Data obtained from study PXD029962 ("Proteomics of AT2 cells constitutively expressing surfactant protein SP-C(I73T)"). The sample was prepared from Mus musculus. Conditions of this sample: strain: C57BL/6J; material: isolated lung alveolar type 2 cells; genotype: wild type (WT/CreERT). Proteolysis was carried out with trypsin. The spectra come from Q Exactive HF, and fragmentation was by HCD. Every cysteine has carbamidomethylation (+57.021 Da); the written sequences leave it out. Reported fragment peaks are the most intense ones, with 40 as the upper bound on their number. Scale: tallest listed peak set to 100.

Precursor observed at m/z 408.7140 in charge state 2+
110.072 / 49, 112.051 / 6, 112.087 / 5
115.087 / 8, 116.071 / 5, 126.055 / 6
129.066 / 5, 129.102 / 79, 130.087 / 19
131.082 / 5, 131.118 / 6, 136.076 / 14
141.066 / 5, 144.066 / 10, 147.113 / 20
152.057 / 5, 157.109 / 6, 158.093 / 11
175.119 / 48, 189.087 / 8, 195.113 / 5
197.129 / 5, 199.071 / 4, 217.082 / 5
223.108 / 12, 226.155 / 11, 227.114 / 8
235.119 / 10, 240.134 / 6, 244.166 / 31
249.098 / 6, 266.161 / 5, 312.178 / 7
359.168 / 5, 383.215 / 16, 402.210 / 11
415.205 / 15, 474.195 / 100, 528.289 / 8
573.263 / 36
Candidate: SRDDVPK
Probability: 0.95
Modifications: none
Matched intensity: 50%
Bond coverage: 4 of 6
Measured neutral mass: 815.413 Da
Order not shown by the fragments: S1-D3
Matched peaks: {"immonium R-NH3": 112.087, "y1-H2O": 129.102, "y1-NH3": 130.087, "y1": 147.113, "y2-H2O": 226.155, "b2-NH3": 227.114, "y2": 244.166, "b3": 359.168, "b4": 474.195, "b5": 573.263}